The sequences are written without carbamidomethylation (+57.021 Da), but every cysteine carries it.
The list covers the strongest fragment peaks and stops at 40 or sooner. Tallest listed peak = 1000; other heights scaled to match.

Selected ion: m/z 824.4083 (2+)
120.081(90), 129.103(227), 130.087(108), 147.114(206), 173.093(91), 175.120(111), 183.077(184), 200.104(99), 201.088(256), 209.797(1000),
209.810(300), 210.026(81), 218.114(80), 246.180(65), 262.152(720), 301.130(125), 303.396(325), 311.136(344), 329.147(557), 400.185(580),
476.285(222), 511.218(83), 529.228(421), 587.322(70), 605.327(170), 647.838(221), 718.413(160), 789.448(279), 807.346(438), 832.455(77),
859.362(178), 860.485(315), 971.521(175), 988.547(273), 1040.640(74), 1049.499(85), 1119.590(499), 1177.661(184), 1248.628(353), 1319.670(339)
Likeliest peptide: [Formyl]-ATQAEMQAALESNKK
Certainty: 0.90
Formula: C67H114N20O26S
Calculated monoisotopic mass: 1646.7934 Da
Neutral mass: 1646.802 Da
Residues the ladder does not order: A1-T2, S12-K14
Interpreted peaks:
120.081(90) (?), 129.103(227) (y(1)-H2O), 130.087(108) (y(1)-NH3), 147.114(206) (y(1)), 173.093(91) (a(2)), 175.120(111) (?), 183.077(184) (b(2)-H2O), 200.104(99) (internal QA), 201.088(256) (b(2)), 209.797(1000) (?),
209.810(300) (?), 210.026(81) (?), 218.114(80) (?), 246.180(65) (?), 262.152(720) (?), 301.130(125) (?), 303.396(325) (?), 311.136(344) (b(3)-H2O), 329.147(557) (b(3)), 400.185(580) (b(4)),
476.285(222) (y(4)), 511.218(83) (b(5)-H2O), 529.228(421) (b(5)), 587.322(70) (y(5)-H2O), 605.327(170) (y(5)), 647.838(221) (?), 718.413(160) (y(6)), 789.448(279) (y(7)), 807.346(438) (?), 832.455(77) (?),
859.362(178) (b(8)), 860.485(315) (y(8)), 971.521(175) (y(9)-NH3), 988.547(273) (y(9)), 1040.640(74) (?), 1049.499(85) (?), 1119.590(499) (y(10)), 1177.661(184) (?), 1248.628(353) (y(11)), 1319.670(339) (y(12))

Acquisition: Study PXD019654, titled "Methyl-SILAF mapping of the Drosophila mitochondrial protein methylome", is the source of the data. Sample species: Drosophila melanogaster. Cleaved with trypsin. Note that fragmentation was by HCD.